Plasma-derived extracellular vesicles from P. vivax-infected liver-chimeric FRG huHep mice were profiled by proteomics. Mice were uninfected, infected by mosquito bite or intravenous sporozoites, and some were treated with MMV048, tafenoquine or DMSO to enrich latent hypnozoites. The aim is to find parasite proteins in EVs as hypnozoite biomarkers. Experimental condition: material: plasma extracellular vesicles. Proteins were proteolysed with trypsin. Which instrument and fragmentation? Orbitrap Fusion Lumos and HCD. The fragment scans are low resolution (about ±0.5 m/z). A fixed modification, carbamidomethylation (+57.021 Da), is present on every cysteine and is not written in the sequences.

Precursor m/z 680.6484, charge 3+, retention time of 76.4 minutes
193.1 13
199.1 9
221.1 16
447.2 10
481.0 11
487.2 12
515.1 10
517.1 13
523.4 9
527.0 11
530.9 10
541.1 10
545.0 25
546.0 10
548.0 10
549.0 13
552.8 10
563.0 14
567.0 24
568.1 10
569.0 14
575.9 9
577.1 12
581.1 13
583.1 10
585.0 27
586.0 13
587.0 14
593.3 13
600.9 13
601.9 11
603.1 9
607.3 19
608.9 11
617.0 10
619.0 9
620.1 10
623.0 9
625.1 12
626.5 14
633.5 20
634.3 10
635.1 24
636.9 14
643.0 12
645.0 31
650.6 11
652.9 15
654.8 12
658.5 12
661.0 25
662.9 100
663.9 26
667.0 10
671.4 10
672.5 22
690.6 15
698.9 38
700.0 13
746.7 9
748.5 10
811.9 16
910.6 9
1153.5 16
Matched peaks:
633.5,y5
1153.5,y9
221.1,b2
690.6,y11++
193.1,a2
447.2,y4
748.5,y6
634.3,y5 isotope
910.6,y15++
Putative peptide: M(+31.99)GPTELLIEM(+15.99)EDWKGDK
Posterior probability: 40%
Not ruled out: another sequence or form - 60%